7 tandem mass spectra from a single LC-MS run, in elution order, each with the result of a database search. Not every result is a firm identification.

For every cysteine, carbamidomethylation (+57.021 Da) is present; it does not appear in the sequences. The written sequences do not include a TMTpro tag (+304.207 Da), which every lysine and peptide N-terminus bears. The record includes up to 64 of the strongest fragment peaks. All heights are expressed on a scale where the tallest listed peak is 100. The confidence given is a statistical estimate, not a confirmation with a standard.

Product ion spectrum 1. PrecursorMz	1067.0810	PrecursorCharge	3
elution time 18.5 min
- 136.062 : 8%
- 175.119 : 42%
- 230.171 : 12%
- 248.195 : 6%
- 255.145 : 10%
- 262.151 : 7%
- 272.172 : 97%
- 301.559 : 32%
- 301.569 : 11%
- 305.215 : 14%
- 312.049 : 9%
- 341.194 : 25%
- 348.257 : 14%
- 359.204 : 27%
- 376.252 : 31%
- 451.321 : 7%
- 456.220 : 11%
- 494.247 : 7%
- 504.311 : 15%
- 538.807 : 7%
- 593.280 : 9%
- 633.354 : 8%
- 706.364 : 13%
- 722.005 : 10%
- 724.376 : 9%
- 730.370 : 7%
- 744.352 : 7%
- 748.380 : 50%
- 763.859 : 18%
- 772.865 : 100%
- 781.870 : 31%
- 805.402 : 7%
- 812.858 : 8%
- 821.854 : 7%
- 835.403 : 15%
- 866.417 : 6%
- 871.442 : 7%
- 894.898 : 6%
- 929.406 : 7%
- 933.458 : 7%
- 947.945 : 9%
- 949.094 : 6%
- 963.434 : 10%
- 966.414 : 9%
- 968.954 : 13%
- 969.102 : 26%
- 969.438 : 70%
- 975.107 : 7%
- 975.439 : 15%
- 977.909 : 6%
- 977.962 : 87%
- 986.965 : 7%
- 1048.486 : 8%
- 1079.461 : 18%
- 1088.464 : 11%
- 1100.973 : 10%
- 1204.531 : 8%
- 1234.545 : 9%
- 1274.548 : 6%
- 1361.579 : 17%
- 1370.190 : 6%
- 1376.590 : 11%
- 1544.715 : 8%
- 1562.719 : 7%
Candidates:
1. AQEDGQDS(ph)EDGPRGGSS(ph)EELHDS(ph)PR (confidence 50%)
2. AQEDGQDS(ph)EDGPRGGS(ph)SEELHDS(ph)PR (confidence 50%)
The doubt is over which residue is modified.
Taxon: Mus musculus
Annotation (top candidate):
mz,ion
175.12,y1
272.17,y2
376.25,b1
504.31,b2
633.35,b3
748.38,b4
805.40,b5
933.46,b6
1048.49,b7
255.15,y2-NH3
341.19,y3-H3PO4
456.22,y4-H3PO4
593.28,y5-H3PO4
706.36,y6-H3PO4
835.40,y7-H3PO4
821.85,y15-H3PO4^2
730.37,b4-H2O
1361.58,b10-H3PO4
348.26,a1
305.22,whole tag

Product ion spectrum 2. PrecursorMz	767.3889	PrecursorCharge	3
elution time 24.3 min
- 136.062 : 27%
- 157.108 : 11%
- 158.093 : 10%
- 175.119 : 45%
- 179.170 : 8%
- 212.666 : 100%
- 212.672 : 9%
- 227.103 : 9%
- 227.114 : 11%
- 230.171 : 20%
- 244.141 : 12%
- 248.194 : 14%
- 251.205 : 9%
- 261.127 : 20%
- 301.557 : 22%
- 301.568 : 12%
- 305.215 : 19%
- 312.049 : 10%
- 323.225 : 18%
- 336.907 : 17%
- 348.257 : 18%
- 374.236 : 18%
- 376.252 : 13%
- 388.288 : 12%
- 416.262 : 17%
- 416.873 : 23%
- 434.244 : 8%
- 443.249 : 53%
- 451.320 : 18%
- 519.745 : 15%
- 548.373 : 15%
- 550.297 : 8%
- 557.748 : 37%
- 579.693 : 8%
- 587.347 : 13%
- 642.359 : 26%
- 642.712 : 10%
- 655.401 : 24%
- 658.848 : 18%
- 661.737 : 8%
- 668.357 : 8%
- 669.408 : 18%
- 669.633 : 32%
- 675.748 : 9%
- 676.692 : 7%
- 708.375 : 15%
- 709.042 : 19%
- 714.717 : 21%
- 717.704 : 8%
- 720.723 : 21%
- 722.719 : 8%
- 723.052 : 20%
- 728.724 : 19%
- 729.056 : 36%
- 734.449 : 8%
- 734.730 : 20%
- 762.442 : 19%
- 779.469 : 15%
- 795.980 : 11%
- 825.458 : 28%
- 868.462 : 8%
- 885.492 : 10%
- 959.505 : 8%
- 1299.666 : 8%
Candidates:
1. ARTES(ph)RDVDSRPEIQR isolated at M+1 (confidence 80%)
2. ART(ph)ESRDVDSRPEIQR isolated at M+1 (confidence 10%)
The doubt is over which residue is modified.
Taxon: Mus musculus
Annotation (top candidate):
mz,ion
175.12,y1
416.26,y3
642.36,y5
885.49,y7
443.25,y7^2
550.30,y9^2
376.25,b1
762.44,b4
157.11,y1-H2O
158.09,y1-NH3
868.46,y7-NH3
434.24,y7-H2O^2
658.85,b9-H3PO4^2
348.26,a1
734.45,a4
305.22,whole tag

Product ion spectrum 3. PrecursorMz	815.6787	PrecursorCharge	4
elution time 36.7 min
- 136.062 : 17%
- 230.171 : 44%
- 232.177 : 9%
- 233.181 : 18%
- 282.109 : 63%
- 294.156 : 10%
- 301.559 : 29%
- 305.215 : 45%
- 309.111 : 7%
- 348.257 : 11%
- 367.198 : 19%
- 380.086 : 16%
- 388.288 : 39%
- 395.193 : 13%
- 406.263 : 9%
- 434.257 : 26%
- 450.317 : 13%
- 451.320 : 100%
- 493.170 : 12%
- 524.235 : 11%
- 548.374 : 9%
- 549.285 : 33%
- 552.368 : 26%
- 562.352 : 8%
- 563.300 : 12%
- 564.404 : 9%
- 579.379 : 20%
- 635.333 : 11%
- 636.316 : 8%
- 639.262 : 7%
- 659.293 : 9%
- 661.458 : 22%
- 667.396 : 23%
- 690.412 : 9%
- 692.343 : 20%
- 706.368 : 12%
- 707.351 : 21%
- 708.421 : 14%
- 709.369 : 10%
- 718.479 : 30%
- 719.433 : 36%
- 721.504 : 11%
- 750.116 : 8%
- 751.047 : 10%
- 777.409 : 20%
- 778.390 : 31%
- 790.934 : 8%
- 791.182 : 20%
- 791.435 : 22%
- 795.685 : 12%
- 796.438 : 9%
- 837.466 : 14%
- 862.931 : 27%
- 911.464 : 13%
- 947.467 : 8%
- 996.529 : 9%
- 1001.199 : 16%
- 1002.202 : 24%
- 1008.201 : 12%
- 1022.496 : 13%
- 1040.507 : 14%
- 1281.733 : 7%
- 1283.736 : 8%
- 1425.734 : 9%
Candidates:
1. EN(deam)SAAPSPGRPQS(ph)ASPAKEEQK (confidence 75%)
2. ENSAAPS(ph)PGRPQSASPAKEEQK isolated at M+1 (confidence 10%)
3. ENSAAPSPGRPQSAS(ph)PAKEEQK isolated at M+1 (confidence 5%)
Taxon: Mus musculus
Annotation (top candidate):
mz,ion
451.32,y1
579.38,y2
708.42,y3
837.47,y4
719.43,y7^2
434.26,b1
549.29,b2
636.32,b3
707.35,b4
778.39,b5
562.35,y2-NH3
690.41,y3-H2O
862.93,b15-H3PO4^2
911.46,b16-H3PO4^2
406.26,a1
791.18,prec-H3PO4^4
305.22,whole tag
791.44,prec-H3PO4^4 iso1

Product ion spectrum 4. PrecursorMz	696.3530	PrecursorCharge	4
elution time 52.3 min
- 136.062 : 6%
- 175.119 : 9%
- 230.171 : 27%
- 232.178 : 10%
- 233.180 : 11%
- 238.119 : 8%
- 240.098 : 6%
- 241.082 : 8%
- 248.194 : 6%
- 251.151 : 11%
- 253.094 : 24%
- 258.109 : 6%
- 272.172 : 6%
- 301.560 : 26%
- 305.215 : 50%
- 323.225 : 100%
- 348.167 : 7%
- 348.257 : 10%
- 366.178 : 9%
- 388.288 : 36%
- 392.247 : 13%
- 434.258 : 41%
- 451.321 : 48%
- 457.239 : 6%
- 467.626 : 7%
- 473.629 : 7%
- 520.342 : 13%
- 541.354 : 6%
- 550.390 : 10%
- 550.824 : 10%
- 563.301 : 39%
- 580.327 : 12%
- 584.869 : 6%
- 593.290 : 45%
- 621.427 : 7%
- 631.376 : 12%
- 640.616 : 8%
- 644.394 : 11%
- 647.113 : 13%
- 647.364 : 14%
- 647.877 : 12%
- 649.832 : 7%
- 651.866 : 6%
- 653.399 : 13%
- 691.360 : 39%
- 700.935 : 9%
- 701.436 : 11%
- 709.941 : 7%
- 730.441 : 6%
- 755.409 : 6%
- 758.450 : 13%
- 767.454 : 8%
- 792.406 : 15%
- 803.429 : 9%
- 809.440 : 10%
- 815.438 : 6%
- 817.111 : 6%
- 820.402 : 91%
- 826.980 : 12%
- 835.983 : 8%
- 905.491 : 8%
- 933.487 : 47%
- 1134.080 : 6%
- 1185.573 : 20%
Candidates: no confident match

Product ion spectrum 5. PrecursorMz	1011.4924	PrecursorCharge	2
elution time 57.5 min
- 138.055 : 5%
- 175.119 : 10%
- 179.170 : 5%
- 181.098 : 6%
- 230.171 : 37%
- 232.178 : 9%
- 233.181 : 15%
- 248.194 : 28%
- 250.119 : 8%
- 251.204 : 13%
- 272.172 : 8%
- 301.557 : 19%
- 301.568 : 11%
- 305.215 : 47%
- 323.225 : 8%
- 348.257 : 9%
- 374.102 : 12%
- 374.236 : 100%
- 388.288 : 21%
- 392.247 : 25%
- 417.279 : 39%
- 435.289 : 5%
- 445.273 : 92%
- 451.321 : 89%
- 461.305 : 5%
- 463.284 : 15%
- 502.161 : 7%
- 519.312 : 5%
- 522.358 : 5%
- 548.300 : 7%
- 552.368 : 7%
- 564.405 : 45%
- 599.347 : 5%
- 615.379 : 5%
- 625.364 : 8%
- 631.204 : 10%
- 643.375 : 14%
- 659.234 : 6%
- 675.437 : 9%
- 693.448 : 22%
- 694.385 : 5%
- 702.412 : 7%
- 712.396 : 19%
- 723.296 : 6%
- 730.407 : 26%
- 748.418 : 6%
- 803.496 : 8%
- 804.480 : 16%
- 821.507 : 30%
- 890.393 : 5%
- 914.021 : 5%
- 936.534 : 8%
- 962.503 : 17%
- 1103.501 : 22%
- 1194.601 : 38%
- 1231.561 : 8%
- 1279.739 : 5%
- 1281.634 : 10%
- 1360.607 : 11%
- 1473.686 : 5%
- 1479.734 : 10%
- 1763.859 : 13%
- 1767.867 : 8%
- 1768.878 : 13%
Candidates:
1. SAPTS(ph)PCDQ(deam)ELK (confidence 85%)
Error: +1.4 ppm
Matched intensity: 45%
Cleavages seen: 6 of 11
Taxon: Mus musculus
Annotation:
mz,ion
451.32,y1
564.41,y2
693.45,y3
1194.60,y7
392.25,b1
463.28,b2
675.44,y3-H2O
804.48,y4-H2O
445.27,b2-H2O
643.38,b4-H2O
730.41,b5-H3PO4
1231.56,b9-H3PO4
1360.61,b10-H3PO4
1473.69,b11-H3PO4
435.29,a2
962.50,prec-H3PO4^2
502.16,int. PCDQ(deam)
631.20,int. PCDQ(deam)E
305.22,whole tag

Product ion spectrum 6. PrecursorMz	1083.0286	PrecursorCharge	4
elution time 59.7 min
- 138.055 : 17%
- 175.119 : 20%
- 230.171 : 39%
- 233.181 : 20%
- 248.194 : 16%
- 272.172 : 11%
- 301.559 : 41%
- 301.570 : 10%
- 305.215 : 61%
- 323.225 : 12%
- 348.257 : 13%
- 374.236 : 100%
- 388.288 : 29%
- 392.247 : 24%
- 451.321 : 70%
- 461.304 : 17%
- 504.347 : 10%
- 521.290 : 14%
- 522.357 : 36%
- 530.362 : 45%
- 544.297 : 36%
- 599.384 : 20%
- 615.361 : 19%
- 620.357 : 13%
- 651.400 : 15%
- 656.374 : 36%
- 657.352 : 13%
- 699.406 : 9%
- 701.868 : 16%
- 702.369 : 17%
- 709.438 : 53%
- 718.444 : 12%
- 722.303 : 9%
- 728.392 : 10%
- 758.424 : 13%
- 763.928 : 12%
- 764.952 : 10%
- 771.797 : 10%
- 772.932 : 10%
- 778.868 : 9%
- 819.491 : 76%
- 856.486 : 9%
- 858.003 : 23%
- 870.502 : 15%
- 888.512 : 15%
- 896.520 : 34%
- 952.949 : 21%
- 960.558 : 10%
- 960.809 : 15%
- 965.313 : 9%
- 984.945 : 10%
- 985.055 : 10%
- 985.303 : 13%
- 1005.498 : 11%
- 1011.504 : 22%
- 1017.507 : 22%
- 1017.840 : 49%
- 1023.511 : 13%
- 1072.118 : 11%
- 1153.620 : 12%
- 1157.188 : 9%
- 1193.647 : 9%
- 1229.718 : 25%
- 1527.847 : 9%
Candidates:
1. SEEEKLS(ph)TS(ph)QDAACKDAEETPEPAEAK isolated at M+2 (confidence 25%)
2. SEEEKLS(ph)T(ph)SQDAACKDAEETPEPAEAK isolated at M+2 (confidence 15%)
3. SEEEKLS(ph)TSQDAACKDAEET(ph)PEPAEAK isolated at M+2 (confidence 15%)
4. SEEEKLST(ph)S(ph)QDAACKDAEETPEPAEAK isolated at M+2 (confidence 10%)
The doubt is over which residue is modified.
Annotation (top candidate):
mz,ion
451.32,y1
522.36,y2
651.40,y3
819.49,y5
392.25,b1
521.29,b2
504.35,y2-H2O
305.22,whole tag

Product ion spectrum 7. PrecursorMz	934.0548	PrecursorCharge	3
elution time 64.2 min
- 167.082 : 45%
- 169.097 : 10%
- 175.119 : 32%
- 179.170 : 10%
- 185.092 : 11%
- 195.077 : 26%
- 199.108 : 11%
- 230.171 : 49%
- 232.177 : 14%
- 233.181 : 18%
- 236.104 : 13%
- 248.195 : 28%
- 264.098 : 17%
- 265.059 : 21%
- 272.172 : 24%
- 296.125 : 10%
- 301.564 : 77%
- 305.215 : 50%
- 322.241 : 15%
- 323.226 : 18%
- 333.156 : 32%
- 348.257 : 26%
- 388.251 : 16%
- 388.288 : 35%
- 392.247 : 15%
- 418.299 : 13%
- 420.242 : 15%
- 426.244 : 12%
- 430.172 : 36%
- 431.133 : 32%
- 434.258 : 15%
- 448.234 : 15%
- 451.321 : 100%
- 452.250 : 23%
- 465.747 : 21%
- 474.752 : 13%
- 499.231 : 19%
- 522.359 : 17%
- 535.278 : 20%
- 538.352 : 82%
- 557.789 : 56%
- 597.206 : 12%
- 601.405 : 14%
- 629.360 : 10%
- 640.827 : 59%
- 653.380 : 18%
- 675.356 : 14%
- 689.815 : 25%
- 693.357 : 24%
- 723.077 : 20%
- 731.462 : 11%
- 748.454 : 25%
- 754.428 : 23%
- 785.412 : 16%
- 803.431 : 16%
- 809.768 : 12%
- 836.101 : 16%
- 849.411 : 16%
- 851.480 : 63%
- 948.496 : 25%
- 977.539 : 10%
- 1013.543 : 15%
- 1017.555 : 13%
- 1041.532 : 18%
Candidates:
1. M(ox)GPSSS(ph)PIPS(ph)PS(ph)PS(ph)PTDSK (confidence 70%)
2. M(ox)GPSS(ph)SPIPS(ph)PS(ph)PS(ph)PTDSK (confidence 15%)
The doubt is over which residue is modified.
Taxon: Mus musculus
Annotation (top candidate):
mz,ion
451.32,y1
538.35,y2
653.38,y3
754.43,y4
851.48,y5
426.24,y5^2
452.25,b1
693.36,b4
1017.56,y7-H3PO4
629.36,b4-CH4SO
849.41,b6-H3PO4
305.22,whole tag

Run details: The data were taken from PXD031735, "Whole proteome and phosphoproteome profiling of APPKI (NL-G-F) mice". The sample analysed here came from Mus musculus. Conditions of this sample: material: brain. The digesting enzyme was trypsin. Recorded with HCD fragmentation (instrument: Q Exactive HF).